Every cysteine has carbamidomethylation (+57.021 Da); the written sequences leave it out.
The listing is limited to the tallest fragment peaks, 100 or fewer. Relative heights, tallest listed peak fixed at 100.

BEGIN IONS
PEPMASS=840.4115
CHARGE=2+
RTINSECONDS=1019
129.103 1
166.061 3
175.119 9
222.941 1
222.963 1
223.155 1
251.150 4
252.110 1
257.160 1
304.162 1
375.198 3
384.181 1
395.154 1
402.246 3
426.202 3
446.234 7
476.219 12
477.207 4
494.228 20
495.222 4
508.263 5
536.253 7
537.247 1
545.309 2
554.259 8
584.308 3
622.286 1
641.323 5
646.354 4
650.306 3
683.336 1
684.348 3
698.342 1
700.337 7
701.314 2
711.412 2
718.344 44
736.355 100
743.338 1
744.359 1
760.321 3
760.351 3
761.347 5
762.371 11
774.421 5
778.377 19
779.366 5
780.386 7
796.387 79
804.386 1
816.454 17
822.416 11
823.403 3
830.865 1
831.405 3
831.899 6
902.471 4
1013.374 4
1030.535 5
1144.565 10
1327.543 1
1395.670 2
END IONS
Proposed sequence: GGGLGGHNQQQTVAAER (confidence 99%)
Molecular formula: C67H110N26O25 | Backbone bonds with an ion: 12 of 16 | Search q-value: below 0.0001
Fragment matches:
  1144.565 y10
  175.119 y1
  446.234 y4
  536.253 b7
  831.899 parent-NH3++
  761.347 b9-NH3
  1030.535 y9
  641.323 y11++
  508.263 a7
  774.421 y7
  902.471 y8
  646.354 y6
  375.198 y3
  831.405 parent-H2O++
  650.306 b8
  760.351 b9-H2O
  545.309 y5
  1395.670 y13
  304.162 y2
  698.342 y13++
  744.359 b16-H2O++

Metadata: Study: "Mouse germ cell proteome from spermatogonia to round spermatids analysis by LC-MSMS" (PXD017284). The specimen is from Mus musculus. Protein digestion was performed with trypsin. Recorded with HCD fragmentation (instrument: Q Exactive HF).